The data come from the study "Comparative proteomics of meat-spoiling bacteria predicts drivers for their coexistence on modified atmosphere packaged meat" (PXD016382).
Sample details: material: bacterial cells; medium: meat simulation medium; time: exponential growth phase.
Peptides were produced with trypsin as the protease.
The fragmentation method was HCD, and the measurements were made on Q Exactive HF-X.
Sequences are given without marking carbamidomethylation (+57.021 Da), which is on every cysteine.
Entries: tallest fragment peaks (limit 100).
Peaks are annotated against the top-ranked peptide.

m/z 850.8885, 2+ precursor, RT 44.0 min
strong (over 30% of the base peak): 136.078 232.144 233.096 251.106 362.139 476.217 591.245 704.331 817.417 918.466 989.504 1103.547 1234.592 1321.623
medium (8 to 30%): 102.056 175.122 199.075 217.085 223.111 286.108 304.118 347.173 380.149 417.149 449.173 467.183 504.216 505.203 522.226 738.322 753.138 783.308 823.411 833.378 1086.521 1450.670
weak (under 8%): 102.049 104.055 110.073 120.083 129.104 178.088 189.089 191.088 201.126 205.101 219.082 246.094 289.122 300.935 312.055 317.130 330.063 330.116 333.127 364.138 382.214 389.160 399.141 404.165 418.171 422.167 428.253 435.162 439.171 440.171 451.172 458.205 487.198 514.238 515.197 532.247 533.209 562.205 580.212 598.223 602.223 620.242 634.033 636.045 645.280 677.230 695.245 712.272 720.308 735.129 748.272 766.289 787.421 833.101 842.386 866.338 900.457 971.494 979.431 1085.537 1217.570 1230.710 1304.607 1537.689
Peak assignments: 175.12 is y1, 232.14 is y2, 347.17 is y3, 476.22 is y4, 591.25 is y5, 704.33 is y6, 817.42 is y7, 918.47 is y8, 989.50 is y9, 1103.55 is y10, 1234.59 is y11, 1321.62 is y12, 1450.67 is y13, 1537.69 is y14, 251.11 is b2, 380.15 is b3, 467.18 is b4, 598.22 is b5, 712.27 is b6, 783.31 is b7, 458.21 is y4-H2O, 900.46 is y8-H2O, 971.49 is y9-H2O, 1085.54 is y10-H2O, 1086.52 is y10-NH3, 1217.57 is y11-NH3, 1304.61 is y12-NH3, 233.10 is b2-H2O, 362.14 is b3-H2O, 449.17 is b4-H2O, 580.21 is b5-H2O, 695.25 is b6-NH3, 766.29 is b7-NH3, 979.43 is b9-H2O, 223.11 is a2, 189.09 is internal SE-CO, 191.09 is internal SM-CO, 199.08 is internal SE-H2O, 217.09 is internal SE, 219.08 is internal SM, 246.09 is internal MN, 286.11 is internal SES-H2O, 304.12 is internal SES, 317.13 is internal MNA, 333.13 is internal SMN, 404.17 is internal SMNA, 435.16 is internal SESM, 102.06 is E immonium, 104.06 is M immonium, 136.08 is Y immonium
Interpretation: YSESMNATILDEN[Deamidated]GR
How sure: 99%
Not ruled out: none close
Modified residues: deamidation on N13 | Chemical formula: C69H109N19O29S | Calculated mass: 1699.7359 Da | Precursor error: +15.6 ppm | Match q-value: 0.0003 | Protein: Proline--tRNA ligase (proS, A0AAW8RAA0) | Position in protein: 418-432 | Measured neutral mass: 1699.762 Da | Stretches of unproven order: none